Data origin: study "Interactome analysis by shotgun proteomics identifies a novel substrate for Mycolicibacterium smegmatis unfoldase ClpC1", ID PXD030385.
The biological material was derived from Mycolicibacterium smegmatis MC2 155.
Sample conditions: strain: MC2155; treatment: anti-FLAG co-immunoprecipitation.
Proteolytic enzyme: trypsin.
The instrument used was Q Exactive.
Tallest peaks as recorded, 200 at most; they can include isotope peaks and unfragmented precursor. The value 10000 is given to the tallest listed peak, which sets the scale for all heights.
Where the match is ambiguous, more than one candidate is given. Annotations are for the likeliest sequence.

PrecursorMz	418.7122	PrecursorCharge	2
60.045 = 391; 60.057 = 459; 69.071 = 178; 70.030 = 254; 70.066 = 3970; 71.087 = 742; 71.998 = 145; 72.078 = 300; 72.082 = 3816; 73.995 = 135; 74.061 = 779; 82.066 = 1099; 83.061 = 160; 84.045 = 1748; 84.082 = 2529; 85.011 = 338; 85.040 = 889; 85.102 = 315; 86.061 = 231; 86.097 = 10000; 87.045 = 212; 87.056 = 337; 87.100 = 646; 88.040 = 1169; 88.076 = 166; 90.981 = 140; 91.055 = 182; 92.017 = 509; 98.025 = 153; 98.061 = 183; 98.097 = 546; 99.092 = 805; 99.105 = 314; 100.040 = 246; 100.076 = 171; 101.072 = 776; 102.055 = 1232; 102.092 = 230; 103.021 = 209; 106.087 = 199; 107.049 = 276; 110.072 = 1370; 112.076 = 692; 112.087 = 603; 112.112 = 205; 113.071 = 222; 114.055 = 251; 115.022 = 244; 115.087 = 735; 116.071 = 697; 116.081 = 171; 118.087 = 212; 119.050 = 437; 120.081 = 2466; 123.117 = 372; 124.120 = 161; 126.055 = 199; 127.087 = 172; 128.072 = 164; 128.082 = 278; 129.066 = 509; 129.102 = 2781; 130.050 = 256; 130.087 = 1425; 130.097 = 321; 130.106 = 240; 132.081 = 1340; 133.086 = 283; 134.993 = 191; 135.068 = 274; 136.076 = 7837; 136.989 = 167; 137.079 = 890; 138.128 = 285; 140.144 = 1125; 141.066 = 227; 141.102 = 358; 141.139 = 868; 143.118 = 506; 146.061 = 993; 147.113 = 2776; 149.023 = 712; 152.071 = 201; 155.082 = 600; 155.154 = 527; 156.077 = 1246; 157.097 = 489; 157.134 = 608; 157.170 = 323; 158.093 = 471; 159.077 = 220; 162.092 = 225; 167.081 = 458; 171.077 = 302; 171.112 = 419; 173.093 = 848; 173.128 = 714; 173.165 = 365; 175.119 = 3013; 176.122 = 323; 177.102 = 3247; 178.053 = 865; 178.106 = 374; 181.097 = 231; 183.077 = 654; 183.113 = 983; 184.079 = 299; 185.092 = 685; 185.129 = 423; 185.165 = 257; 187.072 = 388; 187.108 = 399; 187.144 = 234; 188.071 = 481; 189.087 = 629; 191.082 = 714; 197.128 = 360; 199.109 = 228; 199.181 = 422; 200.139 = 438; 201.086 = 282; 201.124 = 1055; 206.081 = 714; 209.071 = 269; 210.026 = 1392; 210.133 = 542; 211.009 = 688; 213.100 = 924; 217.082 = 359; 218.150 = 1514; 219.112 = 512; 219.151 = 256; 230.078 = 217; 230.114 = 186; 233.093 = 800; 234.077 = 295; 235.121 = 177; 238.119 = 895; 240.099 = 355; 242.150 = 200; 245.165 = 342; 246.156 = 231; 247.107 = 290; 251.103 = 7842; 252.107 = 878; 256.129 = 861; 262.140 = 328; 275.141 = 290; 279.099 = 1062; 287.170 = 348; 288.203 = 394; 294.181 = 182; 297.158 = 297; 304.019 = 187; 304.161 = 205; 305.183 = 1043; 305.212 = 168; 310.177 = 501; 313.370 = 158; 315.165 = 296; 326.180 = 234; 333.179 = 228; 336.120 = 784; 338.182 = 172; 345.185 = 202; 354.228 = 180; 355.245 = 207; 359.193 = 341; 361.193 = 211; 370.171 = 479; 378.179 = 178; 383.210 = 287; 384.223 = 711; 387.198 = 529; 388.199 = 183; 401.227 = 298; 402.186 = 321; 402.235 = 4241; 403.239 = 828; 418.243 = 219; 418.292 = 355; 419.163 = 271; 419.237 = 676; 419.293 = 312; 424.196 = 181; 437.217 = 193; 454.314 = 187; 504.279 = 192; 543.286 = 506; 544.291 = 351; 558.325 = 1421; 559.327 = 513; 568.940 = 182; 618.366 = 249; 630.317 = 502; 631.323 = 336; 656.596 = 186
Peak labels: 147.113 = y1 +K | 218.150 = y2 +A | 305.183 = y3 +S | 402.235 = y4 +P | 558.325 = y6 +GV | 279.099 = b2 +DY | 336.120 = b3 +G | 129.102 = y1-H2O | 130.087 = y1-NH3 | 200.139 = y2-H2O | 201.124 = y2-NH3 | 287.170 = y3-H2O | 384.223 = y4-H2O | 242.150 = y5-H2O²⁺ | 88.040 = a1 | 251.103 = a2 | 238.119 = int. PSA-H2O | 256.129 = int. PSA | 60.045 = S immonium | 70.066 = P immonium | 72.082 = V immonium | 84.082 = K-NH3 immonium | 136.076 = Y immonium | 137.079 = Y immonium isotope | 219.151 = y2 isotope | 252.107 = a2 isotope | 403.239 = y4 isotope | 559.327 = y6 isotope
Rank 1: DYGVPSAK
Posterior probability: 0.99
Next best: none
Calculated monoisotopic mass: 835.4076 Da; Bond coverage: 6 of 7; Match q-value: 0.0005; Protein's organism: Mycolicibacterium smegmatis; Neutral mass: 835.410 Da